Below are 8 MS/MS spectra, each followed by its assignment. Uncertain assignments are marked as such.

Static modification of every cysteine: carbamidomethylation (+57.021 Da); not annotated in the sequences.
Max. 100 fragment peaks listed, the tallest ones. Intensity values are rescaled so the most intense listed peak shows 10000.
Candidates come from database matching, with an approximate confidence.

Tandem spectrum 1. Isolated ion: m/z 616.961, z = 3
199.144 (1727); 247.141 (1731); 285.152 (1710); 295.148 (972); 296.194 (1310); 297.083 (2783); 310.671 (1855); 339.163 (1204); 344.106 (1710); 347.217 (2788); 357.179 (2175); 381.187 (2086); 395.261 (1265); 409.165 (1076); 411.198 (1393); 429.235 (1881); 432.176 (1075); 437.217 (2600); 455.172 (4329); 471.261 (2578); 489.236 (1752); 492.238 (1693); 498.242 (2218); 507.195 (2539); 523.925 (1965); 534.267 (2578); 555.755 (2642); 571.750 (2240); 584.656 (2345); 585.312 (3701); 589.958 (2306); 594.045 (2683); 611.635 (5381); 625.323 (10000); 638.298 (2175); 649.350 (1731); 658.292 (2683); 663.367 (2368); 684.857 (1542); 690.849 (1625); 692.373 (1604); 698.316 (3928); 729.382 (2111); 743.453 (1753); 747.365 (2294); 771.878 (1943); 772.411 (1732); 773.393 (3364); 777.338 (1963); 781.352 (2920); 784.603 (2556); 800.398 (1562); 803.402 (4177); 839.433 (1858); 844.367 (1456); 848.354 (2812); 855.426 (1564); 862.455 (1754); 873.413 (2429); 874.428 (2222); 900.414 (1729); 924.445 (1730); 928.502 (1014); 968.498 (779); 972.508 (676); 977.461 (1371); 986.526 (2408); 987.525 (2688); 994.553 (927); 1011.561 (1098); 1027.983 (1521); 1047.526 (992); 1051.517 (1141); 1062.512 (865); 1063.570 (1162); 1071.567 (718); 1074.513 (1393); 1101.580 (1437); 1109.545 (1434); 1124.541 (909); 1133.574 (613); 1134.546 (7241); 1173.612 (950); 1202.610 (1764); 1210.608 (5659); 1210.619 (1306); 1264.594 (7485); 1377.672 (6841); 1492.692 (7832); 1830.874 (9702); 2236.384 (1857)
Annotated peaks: 625.32 y5, 437.22 y7²⁺ +TF, 986.53 y8 +L, 1133.57 y9 +M[Oxidation], 1264.59 y10 +M, 1377.67 y11 +I, 1492.69 y12 +D, 498.24 y12³⁺, 803.40 y13²⁺ +L, 357.18 b3 +QDL, 855.43 y7-H2O, 968.50 y8-H2O, 339.16 b3-H2O, 455.17 b4-NH3, 698.32 b6-H2O, 507.20 int(DIMM[Oxidation]), 987.53 y8 isotope
Match: QDLDIMM[Oxidation]LTFHHFGK (confidence 95%)
Elemental formula: C83H125N21O23S2
Calculated monoisotopic mass: 1847.8699 Da
Intensity explained: 29%
Specificity: one end was not made by the enzyme

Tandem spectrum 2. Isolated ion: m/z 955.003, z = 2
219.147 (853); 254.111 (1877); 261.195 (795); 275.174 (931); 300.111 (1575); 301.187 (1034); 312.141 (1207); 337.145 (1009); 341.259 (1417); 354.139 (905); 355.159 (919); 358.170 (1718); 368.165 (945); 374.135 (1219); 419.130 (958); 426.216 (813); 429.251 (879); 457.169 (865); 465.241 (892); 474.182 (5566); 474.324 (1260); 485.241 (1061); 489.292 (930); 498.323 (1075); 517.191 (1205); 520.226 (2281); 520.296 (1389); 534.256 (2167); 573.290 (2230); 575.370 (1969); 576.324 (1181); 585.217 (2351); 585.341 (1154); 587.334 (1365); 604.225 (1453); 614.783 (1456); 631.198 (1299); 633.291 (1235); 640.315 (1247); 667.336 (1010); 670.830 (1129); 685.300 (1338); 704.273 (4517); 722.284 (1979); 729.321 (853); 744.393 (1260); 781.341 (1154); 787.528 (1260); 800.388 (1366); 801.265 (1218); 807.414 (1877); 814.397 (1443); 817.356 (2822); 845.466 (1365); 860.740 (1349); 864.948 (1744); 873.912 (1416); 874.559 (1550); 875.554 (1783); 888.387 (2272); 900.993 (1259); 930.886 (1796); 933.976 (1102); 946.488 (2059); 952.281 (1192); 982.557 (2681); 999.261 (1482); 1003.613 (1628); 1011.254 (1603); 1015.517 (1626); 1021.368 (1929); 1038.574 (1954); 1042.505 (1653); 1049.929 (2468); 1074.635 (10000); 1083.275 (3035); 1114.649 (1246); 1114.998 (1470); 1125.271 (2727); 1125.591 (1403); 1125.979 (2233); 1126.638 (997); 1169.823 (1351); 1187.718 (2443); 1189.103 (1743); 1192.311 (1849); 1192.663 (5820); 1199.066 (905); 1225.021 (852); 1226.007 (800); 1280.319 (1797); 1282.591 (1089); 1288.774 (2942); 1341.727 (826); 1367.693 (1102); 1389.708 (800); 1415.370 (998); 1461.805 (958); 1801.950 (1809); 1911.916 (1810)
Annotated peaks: 474.32 y4, 575.37 y5 +T, 787.53 y7 +IV, 874.56 y8 +S, 1003.61 y9 +E, 1074.64 y10 +A, 1187.72 y11 +I, 1288.77 y12 +T, 722.28 b7, 845.47 y16-NH3²⁺, 474.18 b5-H2O, 704.27 b7-H2O, 817.36 b8-H2O, 888.39 b9-H2O, 946.49 p-NH3²⁺
Match: SDSTTETIAESIVTTILK (confidence 90%)
Elemental formula: C81H141N19O33
Calculated monoisotopic mass: 1907.9939 Da
Intensity explained: 26%
Specificity: one end was not made by the enzyme

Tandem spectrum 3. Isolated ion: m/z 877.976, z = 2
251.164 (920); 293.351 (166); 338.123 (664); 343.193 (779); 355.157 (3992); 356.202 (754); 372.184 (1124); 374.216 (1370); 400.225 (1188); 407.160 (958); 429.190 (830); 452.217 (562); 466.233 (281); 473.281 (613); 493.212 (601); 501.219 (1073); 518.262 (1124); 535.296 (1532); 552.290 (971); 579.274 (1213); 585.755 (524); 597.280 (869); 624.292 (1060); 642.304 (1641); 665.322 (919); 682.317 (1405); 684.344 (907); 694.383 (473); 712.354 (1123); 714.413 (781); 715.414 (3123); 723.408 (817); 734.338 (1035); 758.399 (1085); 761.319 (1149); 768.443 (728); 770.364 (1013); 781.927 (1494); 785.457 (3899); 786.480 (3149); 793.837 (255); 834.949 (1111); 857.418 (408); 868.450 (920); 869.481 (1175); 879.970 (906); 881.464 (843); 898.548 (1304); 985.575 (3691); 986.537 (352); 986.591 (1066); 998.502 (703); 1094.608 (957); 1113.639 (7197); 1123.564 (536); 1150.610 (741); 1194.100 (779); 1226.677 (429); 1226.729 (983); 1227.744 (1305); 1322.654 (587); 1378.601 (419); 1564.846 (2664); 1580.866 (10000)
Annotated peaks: 374.22 y3 +AQR, 473.28 y4 +V, 714.41 y6 +QL, 785.46 y7 +A, 898.55 y8 +L, 985.58 y9 +S, 1113.64 y11 +GA, 1226.73 y12 +L, 1580.87 y15 +PQE, 642.30 b6, 770.36 b8 +GA, 356.20 y3-H2O, 768.44 y7-NH3, 781.93 y15-H2O²⁺, 624.29 b6-H2O, 355.16 int(PQE)
Match: SSPQELGASLAQLVAQR (confidence 99%)
Elemental formula: C74H127N23O26
Calculated monoisotopic mass: 1753.9323 Da
Intensity explained: 46%
Specificity: one end was not made by the enzyme

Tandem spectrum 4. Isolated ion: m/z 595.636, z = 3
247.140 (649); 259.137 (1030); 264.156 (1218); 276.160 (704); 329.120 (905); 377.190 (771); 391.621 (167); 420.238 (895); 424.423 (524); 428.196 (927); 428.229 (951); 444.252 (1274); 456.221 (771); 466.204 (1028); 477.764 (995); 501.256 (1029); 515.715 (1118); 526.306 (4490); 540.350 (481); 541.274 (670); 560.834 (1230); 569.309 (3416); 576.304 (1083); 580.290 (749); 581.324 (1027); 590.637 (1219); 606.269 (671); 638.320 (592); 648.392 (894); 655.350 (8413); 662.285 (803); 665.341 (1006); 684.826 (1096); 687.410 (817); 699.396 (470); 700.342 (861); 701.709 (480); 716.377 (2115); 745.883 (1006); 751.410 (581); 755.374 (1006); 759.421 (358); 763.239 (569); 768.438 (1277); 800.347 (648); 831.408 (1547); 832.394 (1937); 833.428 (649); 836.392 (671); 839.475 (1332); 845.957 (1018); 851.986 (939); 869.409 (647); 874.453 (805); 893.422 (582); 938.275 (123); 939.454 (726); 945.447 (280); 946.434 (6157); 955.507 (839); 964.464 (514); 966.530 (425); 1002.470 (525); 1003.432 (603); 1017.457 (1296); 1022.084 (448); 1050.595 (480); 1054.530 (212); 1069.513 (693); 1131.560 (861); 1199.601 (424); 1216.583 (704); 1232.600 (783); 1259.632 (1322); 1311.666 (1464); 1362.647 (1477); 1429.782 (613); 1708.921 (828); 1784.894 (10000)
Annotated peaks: none
Match: unassigned

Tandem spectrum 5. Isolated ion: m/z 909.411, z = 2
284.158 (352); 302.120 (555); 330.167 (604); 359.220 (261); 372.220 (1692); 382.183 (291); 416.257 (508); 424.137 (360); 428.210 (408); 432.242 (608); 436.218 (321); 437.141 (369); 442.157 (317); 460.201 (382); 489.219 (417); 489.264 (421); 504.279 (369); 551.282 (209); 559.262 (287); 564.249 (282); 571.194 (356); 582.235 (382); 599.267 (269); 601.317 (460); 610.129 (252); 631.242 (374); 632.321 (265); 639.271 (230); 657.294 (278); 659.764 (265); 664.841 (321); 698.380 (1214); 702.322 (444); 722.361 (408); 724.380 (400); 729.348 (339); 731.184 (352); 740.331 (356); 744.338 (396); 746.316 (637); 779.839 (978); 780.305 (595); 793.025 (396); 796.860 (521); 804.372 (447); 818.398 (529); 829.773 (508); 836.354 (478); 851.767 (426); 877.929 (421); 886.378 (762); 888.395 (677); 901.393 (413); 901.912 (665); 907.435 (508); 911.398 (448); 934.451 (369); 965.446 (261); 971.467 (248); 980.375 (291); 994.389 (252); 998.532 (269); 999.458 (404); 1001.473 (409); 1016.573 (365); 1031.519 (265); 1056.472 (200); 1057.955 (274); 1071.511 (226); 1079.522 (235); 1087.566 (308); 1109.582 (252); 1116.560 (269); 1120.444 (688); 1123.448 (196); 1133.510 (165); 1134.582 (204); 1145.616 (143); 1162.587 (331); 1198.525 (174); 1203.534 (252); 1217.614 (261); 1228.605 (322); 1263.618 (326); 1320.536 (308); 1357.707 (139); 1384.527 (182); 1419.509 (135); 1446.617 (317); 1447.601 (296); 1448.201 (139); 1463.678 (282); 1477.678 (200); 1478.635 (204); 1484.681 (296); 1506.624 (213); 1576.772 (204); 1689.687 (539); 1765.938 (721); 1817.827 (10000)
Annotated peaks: none
Match: unassigned

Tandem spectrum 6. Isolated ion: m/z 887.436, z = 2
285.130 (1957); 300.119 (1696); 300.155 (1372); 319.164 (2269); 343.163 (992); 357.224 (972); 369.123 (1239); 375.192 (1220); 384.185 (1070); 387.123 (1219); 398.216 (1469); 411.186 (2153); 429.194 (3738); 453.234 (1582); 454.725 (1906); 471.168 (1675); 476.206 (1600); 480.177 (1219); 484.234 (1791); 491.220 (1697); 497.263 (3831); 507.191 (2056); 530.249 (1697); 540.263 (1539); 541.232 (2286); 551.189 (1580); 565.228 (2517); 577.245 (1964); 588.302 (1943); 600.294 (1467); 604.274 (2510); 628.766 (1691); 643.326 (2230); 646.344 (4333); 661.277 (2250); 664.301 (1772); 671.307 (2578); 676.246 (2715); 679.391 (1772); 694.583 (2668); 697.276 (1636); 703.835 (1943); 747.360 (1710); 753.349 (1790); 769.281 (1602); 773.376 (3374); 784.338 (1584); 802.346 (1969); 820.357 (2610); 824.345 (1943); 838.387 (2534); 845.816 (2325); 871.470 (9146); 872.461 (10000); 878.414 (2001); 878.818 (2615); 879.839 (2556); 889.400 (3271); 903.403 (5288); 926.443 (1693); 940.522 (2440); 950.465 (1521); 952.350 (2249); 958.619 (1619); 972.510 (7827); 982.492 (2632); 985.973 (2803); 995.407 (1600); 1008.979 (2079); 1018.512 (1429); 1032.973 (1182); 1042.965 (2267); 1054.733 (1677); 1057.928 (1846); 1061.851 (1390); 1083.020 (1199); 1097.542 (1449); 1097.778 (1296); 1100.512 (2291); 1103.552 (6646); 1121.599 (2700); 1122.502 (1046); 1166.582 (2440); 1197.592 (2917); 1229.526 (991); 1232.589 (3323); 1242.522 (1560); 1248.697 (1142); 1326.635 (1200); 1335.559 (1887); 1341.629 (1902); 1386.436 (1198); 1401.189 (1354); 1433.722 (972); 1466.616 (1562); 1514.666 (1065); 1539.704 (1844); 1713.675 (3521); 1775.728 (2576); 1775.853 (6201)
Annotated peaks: 375.19 y3 +AER, 646.34 y6 +GTL, 871.47 y8 +PQ, 972.51 y9 +T, 1103.55 y10 +M, 1232.59 y11 +E, 300.16 b3 +GEL, 429.19 b4 +E, 903.40 b8, 411.19 b4-H2O
Match: GELELEMTPQGTLAER (confidence 99%)
Elemental formula: C74H124N20O28S
Calculated monoisotopic mass: 1772.8615 Da
Intensity explained: 20%
Specificity: one end was not made by the enzyme

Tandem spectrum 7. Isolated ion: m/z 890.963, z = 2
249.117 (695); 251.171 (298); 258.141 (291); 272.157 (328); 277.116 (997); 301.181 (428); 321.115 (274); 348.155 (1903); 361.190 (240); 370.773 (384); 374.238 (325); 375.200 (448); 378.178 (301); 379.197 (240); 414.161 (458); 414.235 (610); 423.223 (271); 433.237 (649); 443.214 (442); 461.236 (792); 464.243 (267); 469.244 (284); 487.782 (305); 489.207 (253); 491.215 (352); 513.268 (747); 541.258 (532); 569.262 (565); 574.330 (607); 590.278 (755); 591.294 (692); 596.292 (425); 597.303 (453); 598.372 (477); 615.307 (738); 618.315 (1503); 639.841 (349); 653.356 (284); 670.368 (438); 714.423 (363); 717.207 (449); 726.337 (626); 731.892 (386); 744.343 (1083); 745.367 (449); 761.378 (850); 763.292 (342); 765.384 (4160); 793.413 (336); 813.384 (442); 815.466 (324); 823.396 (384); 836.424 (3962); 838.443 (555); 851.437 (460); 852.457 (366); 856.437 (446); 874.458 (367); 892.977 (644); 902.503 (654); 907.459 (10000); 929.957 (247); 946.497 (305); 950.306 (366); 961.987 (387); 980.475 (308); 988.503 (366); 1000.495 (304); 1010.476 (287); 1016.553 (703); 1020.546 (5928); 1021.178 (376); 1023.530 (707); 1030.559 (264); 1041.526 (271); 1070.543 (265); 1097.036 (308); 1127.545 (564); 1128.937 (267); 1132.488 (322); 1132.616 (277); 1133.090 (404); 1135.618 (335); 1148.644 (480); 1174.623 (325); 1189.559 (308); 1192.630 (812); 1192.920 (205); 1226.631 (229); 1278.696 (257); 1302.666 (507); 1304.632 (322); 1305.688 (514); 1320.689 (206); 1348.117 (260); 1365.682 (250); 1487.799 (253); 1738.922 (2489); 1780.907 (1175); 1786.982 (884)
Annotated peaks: 618.32 y5, 765.38 y6 +F, 836.42 y7 +A, 907.46 y8 +A, 1020.55 y9 +I, 1320.69 y11 +EK[Carbamyl], 277.12 b2 +FE, 348.16 b3 +A, 461.24 b4 +L, 590.28 b5 +E, 761.38 b6 +K[Carbamyl], 874.46 b7 +I, 1174.62 y10-NH3, 1302.67 y11-H2O, 744.34 b6-NH3, 464.24 b8-H2O²⁺, 249.12 a2, 1780.91 p, 414.24 int(LEK[Carbamyl])
Match: FEALEK[Carbamyl]IAAFLQSDR (confidence 90%)
Elemental formula: C80H125N21O25
Calculated monoisotopic mass: 1779.9155 Da
Intensity explained: 51%

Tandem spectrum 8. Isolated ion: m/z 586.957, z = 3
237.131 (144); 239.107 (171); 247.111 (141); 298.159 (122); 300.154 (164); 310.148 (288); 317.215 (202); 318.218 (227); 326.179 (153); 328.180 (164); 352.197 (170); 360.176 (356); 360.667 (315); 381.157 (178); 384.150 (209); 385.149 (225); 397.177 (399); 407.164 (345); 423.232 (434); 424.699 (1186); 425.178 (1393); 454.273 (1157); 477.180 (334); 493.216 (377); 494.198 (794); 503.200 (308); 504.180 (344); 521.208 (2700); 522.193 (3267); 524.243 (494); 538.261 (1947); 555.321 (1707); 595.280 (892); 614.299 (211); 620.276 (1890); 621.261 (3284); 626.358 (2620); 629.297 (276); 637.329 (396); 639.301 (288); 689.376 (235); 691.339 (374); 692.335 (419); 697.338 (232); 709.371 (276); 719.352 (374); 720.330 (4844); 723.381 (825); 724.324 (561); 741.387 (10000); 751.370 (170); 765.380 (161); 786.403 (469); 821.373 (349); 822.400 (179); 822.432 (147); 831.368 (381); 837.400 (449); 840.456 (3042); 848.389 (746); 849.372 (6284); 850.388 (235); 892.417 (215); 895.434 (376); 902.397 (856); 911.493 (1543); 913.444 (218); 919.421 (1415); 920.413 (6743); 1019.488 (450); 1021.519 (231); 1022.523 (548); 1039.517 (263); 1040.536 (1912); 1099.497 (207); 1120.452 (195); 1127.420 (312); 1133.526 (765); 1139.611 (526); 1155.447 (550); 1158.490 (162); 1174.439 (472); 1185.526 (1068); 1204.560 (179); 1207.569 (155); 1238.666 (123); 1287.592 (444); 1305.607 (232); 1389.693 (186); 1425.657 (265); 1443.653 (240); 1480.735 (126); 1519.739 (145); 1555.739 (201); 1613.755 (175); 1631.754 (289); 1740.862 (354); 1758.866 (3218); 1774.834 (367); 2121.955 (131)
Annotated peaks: 317.22 y3 +IGK, 454.27 y4 +H, 555.32 y5 +T, 626.36 y6 +A, 741.39 y7 +D, 840.46 y8 +V, 911.49 y9 +A, 1040.54 y10 +E, 1139.61 y11 +V, 1238.67 y12 +V, 384.15 b4, 521.21 b5 +H, 620.28 b6 +V, 719.35 b7 +V, 360.18 b7²⁺, 848.39 b8 +E, 424.70 b8²⁺, 919.42 b9 +A, 1133.53 b11 +VD, 1204.56 b12 +A, 1305.61 b13 +T, 1555.74 b15 +HI, 723.38 y7-H2O, 822.43 y8-H2O, 1022.52 y10-H2O, 503.20 b5-H2O, 504.18 b5-NH3, 831.37 b8-NH3, 902.40 b9-NH3, 1287.59 b13-H2O, 1425.66 b14-NH3, 493.22 a5, 1758.87 p, 237.13 int(HV), 300.15 int(VEA), 310.15 int(ATH), 352.20 int(THI), 423.23 int(ATHI), 425.18 int(DATH)
Match: QD[Dehydrated]GTHVVEAVDATHIGK (confidence 45%); QDGT[Dehydrated]HVVEAVDATHIGK (confidence 40%)
Positional isomers that this scan does not fully resolve.

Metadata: Sample origin: Mus musculus. Proteolytic enzyme: trypsin. Acquisition instrument: timsTOF Pro. Note that fragments of known charge are reported as if singly charged.